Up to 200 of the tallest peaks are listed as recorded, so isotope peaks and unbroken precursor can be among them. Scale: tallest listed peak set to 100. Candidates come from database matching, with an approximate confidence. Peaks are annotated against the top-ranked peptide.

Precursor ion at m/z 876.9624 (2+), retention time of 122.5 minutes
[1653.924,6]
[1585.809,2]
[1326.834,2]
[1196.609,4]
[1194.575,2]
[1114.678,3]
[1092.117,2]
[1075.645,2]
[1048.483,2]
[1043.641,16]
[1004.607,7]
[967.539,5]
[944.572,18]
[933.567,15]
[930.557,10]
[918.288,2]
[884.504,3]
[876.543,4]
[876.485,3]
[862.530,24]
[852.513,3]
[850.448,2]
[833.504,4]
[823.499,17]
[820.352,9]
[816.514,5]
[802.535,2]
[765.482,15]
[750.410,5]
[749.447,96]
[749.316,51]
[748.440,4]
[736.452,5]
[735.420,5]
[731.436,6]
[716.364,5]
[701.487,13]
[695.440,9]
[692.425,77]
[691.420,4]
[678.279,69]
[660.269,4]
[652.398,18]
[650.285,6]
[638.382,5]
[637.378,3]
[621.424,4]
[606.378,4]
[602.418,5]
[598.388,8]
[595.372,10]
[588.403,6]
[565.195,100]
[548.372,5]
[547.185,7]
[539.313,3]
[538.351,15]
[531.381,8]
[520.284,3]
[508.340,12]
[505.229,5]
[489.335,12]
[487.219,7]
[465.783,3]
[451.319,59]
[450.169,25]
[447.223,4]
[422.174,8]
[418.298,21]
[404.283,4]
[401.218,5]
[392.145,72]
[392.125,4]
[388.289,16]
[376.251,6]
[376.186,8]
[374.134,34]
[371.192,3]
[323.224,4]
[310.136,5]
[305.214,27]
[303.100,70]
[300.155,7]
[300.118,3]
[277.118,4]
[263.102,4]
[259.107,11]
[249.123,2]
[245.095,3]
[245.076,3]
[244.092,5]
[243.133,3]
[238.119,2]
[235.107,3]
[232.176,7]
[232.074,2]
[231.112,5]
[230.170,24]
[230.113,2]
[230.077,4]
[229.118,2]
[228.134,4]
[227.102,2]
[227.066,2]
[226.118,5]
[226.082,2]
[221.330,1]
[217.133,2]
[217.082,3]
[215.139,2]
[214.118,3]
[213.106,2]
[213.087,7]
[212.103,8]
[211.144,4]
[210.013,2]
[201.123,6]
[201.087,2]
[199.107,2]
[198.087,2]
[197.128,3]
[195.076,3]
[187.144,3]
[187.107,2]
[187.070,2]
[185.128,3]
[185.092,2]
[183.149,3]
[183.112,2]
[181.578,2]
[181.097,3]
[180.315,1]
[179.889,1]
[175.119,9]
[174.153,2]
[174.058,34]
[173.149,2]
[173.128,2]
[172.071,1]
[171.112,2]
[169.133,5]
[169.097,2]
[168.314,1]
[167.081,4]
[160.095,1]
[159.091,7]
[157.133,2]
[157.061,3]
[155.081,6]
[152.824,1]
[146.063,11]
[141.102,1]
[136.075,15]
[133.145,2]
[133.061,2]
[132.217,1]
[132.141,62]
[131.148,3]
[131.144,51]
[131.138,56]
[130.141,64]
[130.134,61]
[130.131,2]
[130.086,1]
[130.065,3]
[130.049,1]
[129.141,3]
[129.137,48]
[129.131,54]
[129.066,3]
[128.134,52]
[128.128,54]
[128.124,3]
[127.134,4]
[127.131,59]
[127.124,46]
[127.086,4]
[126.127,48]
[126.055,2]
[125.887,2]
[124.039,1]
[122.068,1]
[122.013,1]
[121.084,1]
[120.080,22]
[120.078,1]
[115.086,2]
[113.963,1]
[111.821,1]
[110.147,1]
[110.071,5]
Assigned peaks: 120.080: F immonium, 121.084: F immonium M+1, 126.127: tag reporter, 127.086: internal GP-CO, 127.124: tag reporter, 127.131: tag reporter, 127.134: tag reporter, 128.124: tag reporter, 128.128: tag reporter, 128.134: tag reporter, 129.131: tag reporter, 129.137: tag reporter, 129.141: tag reporter, 130.131: tag reporter, 130.134: tag reporter, 130.141: tag reporter, 131.138: tag reporter, 131.144: tag reporter, 131.148: tag reporter, 132.141: tag reporter, 133.145: tag reporter, 146.063: a1, 155.081: internal GP, 157.133: internal LA-CO, 171.112: internal LG, 174.058: b1, 185.128: internal LA, 201.123: internal DL-CO, 212.103: internal GPG, 213.106: internal GPG M+1, 214.118: internal AAA, 229.118: internal DL, 235.107: internal FD-CO, 249.123: internal EF-CO, 259.107: internal EF-H2O, 263.102: internal FD, 277.118: internal EF, 300.155: internal DLA, 303.100: b2, 305.214: whole tag, 371.192: internal DLAA, 374.134: internal EFD-H2O, 376.186: internal FDL, 392.145: internal EFD, 422.174: a3, 447.223: internal FDLA, 450.169: b3, 451.319: y1, 505.229: internal EFDL, 538.351: y2, 547.185: b4-H2O, 565.195: b4, 595.372: y3, 650.285: a5, 660.269: b5-H2O, 678.279: b5, 692.425: y4, 731.436: y5-H2O, 749.316: b6, 749.447: y5, 820.352: b7, 862.530: y6, 933.567: y7, 1004.607: y8, 1075.645: y9
Match: [+42.0106]-MEFDLAAALGPGSK[+304.2071] [confident]
Chemical formula: C72[13C]7H126N16[15N]2O24S | Calculated mass: 1751.9089 Da | Precursor error: +0.8 ppm | Explained intensity: 74% | Cleavages seen: 13 of 13 | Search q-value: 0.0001 | Neutral mass: 1751.910 Da | Residues whose order the peaks leave open: none

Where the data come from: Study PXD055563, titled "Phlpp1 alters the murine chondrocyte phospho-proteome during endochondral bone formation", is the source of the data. Origin (species): Mus musculus. Sample conditions: material: chondrocytes; extract: total protein (unenriched); fraction: 04. Digest: trypsin. The measurements were made on Orbitrap Fusion Lumos.